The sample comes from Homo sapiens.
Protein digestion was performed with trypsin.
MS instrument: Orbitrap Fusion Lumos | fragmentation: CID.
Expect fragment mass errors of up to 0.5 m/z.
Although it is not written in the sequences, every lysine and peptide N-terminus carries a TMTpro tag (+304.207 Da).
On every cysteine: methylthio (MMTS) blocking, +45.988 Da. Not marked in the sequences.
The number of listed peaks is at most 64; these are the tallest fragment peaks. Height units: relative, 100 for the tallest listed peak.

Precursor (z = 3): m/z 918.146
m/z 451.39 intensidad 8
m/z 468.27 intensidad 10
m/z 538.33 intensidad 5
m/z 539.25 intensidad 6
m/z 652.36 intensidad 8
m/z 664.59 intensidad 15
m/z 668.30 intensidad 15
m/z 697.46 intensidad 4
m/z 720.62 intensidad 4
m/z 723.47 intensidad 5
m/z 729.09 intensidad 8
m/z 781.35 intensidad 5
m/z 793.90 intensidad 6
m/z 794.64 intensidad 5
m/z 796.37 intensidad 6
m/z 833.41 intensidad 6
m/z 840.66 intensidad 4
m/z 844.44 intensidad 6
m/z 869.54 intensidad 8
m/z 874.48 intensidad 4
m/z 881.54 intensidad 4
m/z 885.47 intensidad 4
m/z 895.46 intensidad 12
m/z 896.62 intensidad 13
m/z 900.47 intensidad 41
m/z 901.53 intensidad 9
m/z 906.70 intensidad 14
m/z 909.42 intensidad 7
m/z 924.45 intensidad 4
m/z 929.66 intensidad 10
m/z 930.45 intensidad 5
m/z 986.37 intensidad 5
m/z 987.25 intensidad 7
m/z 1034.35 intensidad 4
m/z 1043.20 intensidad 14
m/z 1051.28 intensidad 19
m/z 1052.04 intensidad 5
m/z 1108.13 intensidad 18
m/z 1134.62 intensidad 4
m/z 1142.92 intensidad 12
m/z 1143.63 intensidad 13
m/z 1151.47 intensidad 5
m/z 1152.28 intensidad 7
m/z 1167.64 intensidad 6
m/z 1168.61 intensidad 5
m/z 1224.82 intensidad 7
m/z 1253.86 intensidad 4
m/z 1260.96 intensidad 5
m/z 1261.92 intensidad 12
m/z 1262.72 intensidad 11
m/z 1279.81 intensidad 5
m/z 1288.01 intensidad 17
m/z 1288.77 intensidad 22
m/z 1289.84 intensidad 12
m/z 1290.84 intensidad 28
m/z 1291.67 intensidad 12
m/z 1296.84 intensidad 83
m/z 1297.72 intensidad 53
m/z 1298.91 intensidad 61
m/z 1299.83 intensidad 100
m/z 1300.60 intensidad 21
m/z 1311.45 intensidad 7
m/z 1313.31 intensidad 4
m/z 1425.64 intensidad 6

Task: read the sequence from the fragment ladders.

The precursor's neutral mass is 2751.416 Da, given m/z 918.146 and charge 3+.

Beginning at water plus a proton (19.018), read the y ions from the C-terminus:
y1 451.39: +432.37 = K(+304.21)
y2 538.33: +86.94 = S
y3 652.36: +114.03 = N
y4 781.35: +128.99 = E
y5 895.46: +114.11 = N
Subtracting the last y ion from MH+: 1856.96 = an unresolved gap

The b series is read from the N-terminus and starts from a proton (1.007):
b1 468.27: +467.26 = Y with the terminal +304.21
b2 539.25: +70.98 = A
b3 668.30: +129.05 = E
b4 796.37: +128.07 = Q
b5 924.45: +128.08 = Q
b7 1167.64: +243.19 = a gap that may be D + Q, or E + N, or G + W, or R + S (this step gives no order)
b8 1296.84: +129.20 = E
b9 1425.64: +128.80 = E

Given the precursor mass, the b ion at 1425.64 and the y ion at 895.46 break bonds that are 432.33 apart: K(+304.21)

Result: YAEQQ[243.19]EEKNENSK, incomplete where a mass is shown.

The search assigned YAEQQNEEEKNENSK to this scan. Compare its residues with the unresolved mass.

NE accounts for the 243.19 gap (calc. 243.086).
Its calculated mass is 2751.413 Da, and the precursor gives 2751.416.

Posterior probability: 0.99
Matched peaks: 451.39 y1+; 468.27 b1+; 538.33 y2+; 539.25 b2+; 652.36 y3+; 664.59 y6++; 668.30 b3+; 729.09 y7++; 781.35 y4+; 796.37 b4+; 895.46 y5+; 924.45 b5+; 929.66 b10++; 1043.20 y12++; 1051.28 b12++; 1151.47 b14++; 1167.64 b7+; 1168.61 b7+ M+1; 1296.84 b8+; 1297.72 b8+ M+1; 1425.64 b9+